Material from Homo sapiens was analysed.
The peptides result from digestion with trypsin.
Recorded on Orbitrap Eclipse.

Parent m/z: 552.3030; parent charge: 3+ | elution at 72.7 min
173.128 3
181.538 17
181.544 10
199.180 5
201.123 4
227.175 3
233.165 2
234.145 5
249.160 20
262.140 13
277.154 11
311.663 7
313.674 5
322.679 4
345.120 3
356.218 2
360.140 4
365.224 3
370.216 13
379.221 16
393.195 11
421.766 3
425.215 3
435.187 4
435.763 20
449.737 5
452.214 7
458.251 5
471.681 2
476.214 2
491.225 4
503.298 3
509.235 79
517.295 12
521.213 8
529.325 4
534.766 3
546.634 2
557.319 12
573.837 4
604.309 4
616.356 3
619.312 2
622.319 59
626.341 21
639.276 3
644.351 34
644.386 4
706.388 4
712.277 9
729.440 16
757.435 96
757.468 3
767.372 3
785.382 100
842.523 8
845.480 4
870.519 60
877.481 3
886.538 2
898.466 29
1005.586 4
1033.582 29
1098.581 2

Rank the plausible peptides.
RPFGVSLLYIGW[+3.9949]DK
Probability correct: 90%

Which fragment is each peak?
262.14 y(2)
452.21 y(3)
509.24 y(4)
622.32 y(5)
311.66 y(5)(2+)
785.38 y(6)
393.20 y(6)(2+)
898.47 y(7)
449.74 y(7)(2+)
1098.58 y(9)
458.25 b(4)
557.32 b(5)
644.35 b(6)
322.68 b(6)(2+)
757.44 b(7)
379.22 b(7)(2+)
870.52 b(8)
435.76 b(8)(2+)
1033.58 b(9)
517.30 b(9)(2+)
573.84 b(10)(2+)
435.19 y(3)-17
491.23 y(4)-18
604.31 y(5)-18
767.37 y(6)-18
626.34 b(6)-18
313.67 b(6)-18(2+)
370.22 b(7)-18(2+)
529.33 a(5)
616.36 a(6)
729.44 a(7)
842.52 a(8)
1005.59 a(9)
173.13 int(SL-28)
199.18 int(LL-28)
201.12 int(SL)
227.18 int(LL)
249.16 int(LY-28)
277.15 int(LY)
476.21 int(IGW[+3.9949]D)